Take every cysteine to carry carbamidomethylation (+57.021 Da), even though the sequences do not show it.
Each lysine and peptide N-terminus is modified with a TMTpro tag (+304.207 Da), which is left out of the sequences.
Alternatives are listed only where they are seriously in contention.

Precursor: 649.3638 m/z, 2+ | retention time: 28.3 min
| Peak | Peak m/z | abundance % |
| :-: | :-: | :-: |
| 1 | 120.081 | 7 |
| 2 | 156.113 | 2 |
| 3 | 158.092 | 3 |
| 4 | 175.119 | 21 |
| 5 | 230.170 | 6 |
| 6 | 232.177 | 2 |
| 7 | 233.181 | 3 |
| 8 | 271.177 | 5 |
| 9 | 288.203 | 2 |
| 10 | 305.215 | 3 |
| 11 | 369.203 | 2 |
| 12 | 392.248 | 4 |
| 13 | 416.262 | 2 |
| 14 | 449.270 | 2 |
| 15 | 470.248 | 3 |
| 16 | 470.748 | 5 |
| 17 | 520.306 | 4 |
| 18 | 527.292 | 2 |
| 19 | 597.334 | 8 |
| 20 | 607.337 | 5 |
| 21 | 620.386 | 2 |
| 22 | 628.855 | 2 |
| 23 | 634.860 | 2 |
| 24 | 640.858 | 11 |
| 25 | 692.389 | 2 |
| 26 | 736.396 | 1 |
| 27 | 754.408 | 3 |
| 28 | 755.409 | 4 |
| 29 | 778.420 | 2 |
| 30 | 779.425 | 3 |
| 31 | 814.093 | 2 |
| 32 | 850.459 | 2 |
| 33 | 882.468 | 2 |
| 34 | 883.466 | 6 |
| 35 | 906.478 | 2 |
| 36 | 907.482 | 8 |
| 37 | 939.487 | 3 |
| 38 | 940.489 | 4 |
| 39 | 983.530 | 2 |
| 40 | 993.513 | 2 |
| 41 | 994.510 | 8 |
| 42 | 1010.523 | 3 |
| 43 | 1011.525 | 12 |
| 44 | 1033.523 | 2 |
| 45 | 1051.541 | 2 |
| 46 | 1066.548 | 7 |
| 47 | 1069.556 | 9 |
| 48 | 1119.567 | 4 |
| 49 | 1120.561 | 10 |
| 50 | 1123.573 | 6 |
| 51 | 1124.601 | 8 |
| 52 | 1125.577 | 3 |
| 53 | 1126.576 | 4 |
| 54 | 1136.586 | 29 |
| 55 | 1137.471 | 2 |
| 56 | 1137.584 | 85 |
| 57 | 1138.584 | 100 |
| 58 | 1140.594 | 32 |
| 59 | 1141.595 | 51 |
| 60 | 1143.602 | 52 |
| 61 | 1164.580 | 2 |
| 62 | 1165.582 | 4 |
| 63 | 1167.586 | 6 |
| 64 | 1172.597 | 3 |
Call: SGASFQGALR
ID confidence: 0.90
Modified residues: only the fixed ones; Formula: C50[13C]7H93N15[15N]2O17; Monoisotopic mass: 1296.7111 Da; Explained intensity: 13%; Cleavages seen: 9 of 9; Order taken from the database: none
Ion assignments:
120.081,imm(F)
158.092,y1-NH3
175.119,y1
271.177,y2-NH3
288.203,y2
305.215,tag ion
392.248,b1
416.262,y4
449.270,b2
520.306,b3
527.292,y5-NH3
607.337,b4
736.396,b5-H2O
754.408,b5
778.420,y7
882.468,b6
906.478,y9
939.487,b7
1010.523,b8

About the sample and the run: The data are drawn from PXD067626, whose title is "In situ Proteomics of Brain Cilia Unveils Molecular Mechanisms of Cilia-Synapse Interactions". The sample was obtained from Mus musculus. Sample conditions: extract: streptavidin-enriched biotinylated proteins; fraction: fraction 9. The sample was digested using trypsin. Fragmentation was carried out by HCD.